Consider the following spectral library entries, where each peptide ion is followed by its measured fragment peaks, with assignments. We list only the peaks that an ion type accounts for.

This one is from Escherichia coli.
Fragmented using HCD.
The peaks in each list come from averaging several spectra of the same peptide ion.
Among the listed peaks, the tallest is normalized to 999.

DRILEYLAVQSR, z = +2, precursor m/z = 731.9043
101.072 58 <imm. Q>
136.076 56 <imm. Y>
158.093 52 <y1-NH3>
175.120 214 <y1>
255.109 251 <b2-NH3>
272.135 108 <b2>
368.194 110 <b3-NH3>
373.184 49 <y3-NH3>
560.319 93 <y5>
627.349 98 <b5>
665.881 65 <y11-NH3^2+>
673.402 72 <y6>
674.392 999 <y11^2+>
722.901 141 <precursor-H2O^2+>
723.397 241 <precursor-NH3^2+>
836.464 193 <y7>
903.495 56 <b7>
965.509 124 <y8>
974.532 115 <b8>
1073.601 91 <b9>
1078.590 138 <y9>
1191.677 147 <y10>
1201.656 52 <b10>
ID confidence: confident

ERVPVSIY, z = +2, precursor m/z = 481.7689
70.066 206 <imm. P>
72.081 248 <imm. V>
84.045 51 <imm. E-H2O>
86.097 999 <imm. L/I>
102.055 45 <a1>
136.076 217 <imm. Y>
173.129 54 <int. SI-CO>
182.081 239 <y1>
201.123 45 <int. SI>
295.165 22 <y2>
385.219 22 <b3>
553.346 22 <a5>
581.342 32 <b5>
640.378 19 <a6>
650.362 117 <b6-H2O>
668.372 135 <b6>
753.464 72 <a7>
781.456 41 <b7>
ID confidence: confident

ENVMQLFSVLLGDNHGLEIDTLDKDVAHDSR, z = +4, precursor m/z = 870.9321
101.071 87 <imm. Q>
102.055 118 <a1>
104.053 197 <imm. M>
120.081 189 <imm. F>
185.165 154 <int. VL-CO>
213.159 106 <int. VL>
214.154 116 <int. QL-CO>
216.098 94 <a2>
226.082 387 <b2-H2O>
242.150 125 <int. QL>
244.093 999 <b2>
260.106 395 <int. MQ>
262.151 813 <y2>
300.190 92 <int. SVL>
316.165 129 <int. FSV-H2O>
325.150 510 <b3-H2O>
334.176 85 <int. FSV>
343.161 603 <b3>
373.191 152 <int. MQL>
456.189 208 <b4-H2O>
464.235 121 <y8^2+>
474.201 81 <b4>
514.235 91 <y4>
584.246 116 <b5-H2O>
585.270 169 <y5>
628.814 148 <y11^2+>
684.342 198 <y6>
697.333 127 <b6-H2O>
736.349 135 <y20^3+>
774.044 141 <y21^3+>
799.369 194 <y7>
811.737 202 <y22^3+>
844.763 110 <y23^3+>
873.777 232 <y24^3+>
892.443 149 <y16^2+>
922.799 303 <y25^3+>
927.464 179 <y8>
960.492 182 <y26^3+>
1017.995 175 <y18^2+>
1042.493 163 <y9>
1075.509 100 <y19^2+>
1095.515 102 <y20-NH3^2+>
1104.022 750 <y20^2+>
1160.570 438 <y21^2+>
1217.109 355 <y22^2+>
1256.626 94 <y11>
1266.645 97 <y23^2+>
1310.148 230 <y24^2+>
1383.685 156 <y25^2+>
ID confidence: confident

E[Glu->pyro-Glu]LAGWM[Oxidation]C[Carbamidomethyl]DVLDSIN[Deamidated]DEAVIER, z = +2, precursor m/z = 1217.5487
159.092 471 <imm. W>
175.119 308 <y1>
216.115 164 <int. GW-CO>
244.109 294 <int. GW>
268.168 141 <a3>
304.161 154 <y2>
315.145 175 <int. AGW>
353.182 185 <b4>
417.247 326 <y3>
539.264 397 <b5>
587.351 146 <y5>
716.398 463 <y6>
831.422 584 <y7>
946.442 999 <y8>
1059.547 172 <y9>
1146.570 642 <y10>
1261.592 548 <y11>
1374.679 459 <y12>
1588.768 201 <y14>
1748.796 202 <y15>
ID confidence: confident

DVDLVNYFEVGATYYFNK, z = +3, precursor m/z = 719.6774
120.081 118 <imm. F>
129.066 29 <int. GA>
129.102 305 <y1-H2O>
130.087 72 <y1-NH3>
136.076 999 <imm. Y>
147.113 125 <y1>
173.093 23 <int. AT>
187.108 104 <a2>
215.103 36 <b2>
244.130 33 <y2-NH3>
261.156 102 <y2>
265.120 29 <int. TY>
391.198 22 <y3-NH3>
408.225 129 <y3>
571.288 100 <y4>
734.352 58 <y5>
835.398 85 <y6>
906.431 60 <y7>
963.456 250 <y8>
1177.552 236 <b10-NH3>
ID confidence: confident